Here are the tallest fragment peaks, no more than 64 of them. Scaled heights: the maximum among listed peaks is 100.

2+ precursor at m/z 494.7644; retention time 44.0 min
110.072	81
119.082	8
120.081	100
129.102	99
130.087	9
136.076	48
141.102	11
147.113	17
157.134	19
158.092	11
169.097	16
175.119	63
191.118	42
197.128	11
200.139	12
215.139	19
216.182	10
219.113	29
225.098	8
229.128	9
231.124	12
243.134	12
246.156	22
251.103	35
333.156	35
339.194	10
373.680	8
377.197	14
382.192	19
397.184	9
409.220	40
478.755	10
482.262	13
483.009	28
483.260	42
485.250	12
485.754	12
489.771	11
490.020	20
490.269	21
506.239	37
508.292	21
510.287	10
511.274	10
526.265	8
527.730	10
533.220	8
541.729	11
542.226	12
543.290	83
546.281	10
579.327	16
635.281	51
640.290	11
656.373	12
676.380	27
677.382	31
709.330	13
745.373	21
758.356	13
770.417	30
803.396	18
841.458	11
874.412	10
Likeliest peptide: FANLPNNAK
Conf.: 0.99
Alternatives: -
Modified residues: none
Chemical formula: C44H69N13O13
Share of listed intensity explained: 35%
Backbone bonds with an ion: 5 of 8
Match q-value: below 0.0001
Observed mass: 987.514 Da
Labelled peaks:
147.113 y1
656.373 y6
770.417 y7
841.458 y8
219.113 b2
333.156 b3
543.290 b5
129.102 y1-H2O
130.087 y1-NH3
200.139 y2-H2O
377.197 y7-NH3 2+
526.265 b5-NH3
191.118 a2
485.754 p-H2O 2+
397.184 internal PNNA
120.081 imm F
Probable co-eluting peptide: KHNNC[+57.0215]MASHLTPAVYAR (4+, m/z 493.24): y1 175.119, y2 246.156, y3 409.220, y4 508.292, y5 579.327, y6 676.380

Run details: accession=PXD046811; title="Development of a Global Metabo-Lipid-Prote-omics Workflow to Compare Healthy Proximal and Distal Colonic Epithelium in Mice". The material is from Mus musculus. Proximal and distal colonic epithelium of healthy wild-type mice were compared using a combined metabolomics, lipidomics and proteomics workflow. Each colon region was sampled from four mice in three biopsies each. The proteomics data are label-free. The sample: genotype: wild type; health: healthy. Digest: trypsin. These are HCD spectra acquired on Q Exactive HF-X.